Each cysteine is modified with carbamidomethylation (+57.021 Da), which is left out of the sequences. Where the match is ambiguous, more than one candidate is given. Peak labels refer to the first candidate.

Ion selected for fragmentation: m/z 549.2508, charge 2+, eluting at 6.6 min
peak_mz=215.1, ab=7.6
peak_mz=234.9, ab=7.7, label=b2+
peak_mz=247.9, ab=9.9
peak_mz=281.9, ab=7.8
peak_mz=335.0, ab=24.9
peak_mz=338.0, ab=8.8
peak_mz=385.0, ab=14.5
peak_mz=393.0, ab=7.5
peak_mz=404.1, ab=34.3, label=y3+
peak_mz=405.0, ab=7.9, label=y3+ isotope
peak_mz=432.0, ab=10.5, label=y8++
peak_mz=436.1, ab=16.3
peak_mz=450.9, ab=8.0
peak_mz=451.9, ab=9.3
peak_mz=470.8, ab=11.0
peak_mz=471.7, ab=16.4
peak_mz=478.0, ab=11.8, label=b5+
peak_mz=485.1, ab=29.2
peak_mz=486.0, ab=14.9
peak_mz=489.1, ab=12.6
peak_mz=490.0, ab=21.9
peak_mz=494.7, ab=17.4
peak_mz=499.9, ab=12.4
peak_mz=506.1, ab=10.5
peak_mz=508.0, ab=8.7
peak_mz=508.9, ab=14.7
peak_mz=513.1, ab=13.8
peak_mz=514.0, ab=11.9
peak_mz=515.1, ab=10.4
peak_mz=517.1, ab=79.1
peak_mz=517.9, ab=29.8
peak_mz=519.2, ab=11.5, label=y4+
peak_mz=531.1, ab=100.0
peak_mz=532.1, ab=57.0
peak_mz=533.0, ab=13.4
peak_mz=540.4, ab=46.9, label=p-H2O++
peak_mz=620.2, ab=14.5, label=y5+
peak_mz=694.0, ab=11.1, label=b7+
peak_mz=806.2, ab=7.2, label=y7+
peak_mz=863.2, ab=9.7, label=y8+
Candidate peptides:
#1 M(+15.99)SGGETDTRK (99%)
Modifications: oxidation on M1; Molecular formula: C41H72N14O19S; Precursor mass error: +4.7 ppm; Intensity explained: 22%; Cleavages seen: 5 of 9; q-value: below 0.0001; Species: Escherichia coli; Neutral mass: 1096.487 Da; Order not fixed by the main ion series: M1-S2, G4-E5, T8-K10

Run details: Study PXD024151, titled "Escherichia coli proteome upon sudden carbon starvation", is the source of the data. The sample was prepared from Escherichia coli. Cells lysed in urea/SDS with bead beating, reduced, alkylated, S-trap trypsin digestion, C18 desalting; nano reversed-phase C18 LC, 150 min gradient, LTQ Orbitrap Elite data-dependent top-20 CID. Sample conditions: material: cells. The protease used was trypsin. Acquisition details: instrument LTQ Orbitrap Elite, fragmentation CID. Expect fragment mass errors of up to 0.5 m/z.